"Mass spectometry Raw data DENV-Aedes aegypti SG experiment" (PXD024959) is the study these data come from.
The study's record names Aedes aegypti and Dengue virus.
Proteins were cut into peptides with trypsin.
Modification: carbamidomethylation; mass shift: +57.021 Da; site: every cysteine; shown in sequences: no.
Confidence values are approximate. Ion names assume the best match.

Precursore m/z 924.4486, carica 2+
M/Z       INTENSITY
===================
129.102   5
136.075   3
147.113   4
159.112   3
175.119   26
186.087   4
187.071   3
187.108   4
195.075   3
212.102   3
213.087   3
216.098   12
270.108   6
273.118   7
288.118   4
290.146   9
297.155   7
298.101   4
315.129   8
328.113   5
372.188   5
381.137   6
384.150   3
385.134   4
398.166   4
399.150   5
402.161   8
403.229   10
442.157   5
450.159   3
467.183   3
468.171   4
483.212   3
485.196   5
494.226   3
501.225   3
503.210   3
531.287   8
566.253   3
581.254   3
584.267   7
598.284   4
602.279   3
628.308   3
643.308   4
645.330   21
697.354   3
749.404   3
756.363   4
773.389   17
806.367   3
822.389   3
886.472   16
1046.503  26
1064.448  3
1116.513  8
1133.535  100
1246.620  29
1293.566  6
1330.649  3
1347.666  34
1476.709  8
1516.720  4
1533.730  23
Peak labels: y1+ +R = 175.119; y2+ +D = 290.146; y3+ +L = 403.229; y4+ +Q = 531.287; y5+ +N = 645.330; y6+ +Q = 773.389; y7+ +L = 886.472; y8+ +C = 1046.503; y9+ +S = 1133.535; y10+ +I = 1246.620; y11+ +T = 1347.666; y12+ +E = 1476.709; y13+ +G = 1533.730; b2+ +VS = 187.108; b4+ +QG = 372.188; b5+ +E = 501.225; b6+ +T = 602.279; y2-NH3+ = 273.118; y5-NH3+ = 628.308; y6-NH3+ = 756.363; y9-NH3+ = 1116.513; y11-NH3+ = 1330.649; y14-H2O++ = 822.389; b3-H2O+ = 297.155; b6-H2O+ = 584.267; b7-H2O+ = 697.354; a2+ = 159.112; int QG = 186.087; int GE = 187.071; int SQ = 216.098; int GET-H2O = 270.108; int GET = 288.118; int QGE = 315.129; int SQGE = 402.161
Likeliest peptide: VSQGETISCLQNQLDR
Confidence: 0.99
Elemental formula: C74H126N24O29S; Precursor mass error: -0.9 ppm; Intensity explained: 79%; Backbone bonds with an ion: 14 of 15; Order not fixed by the main ion series: V1-S2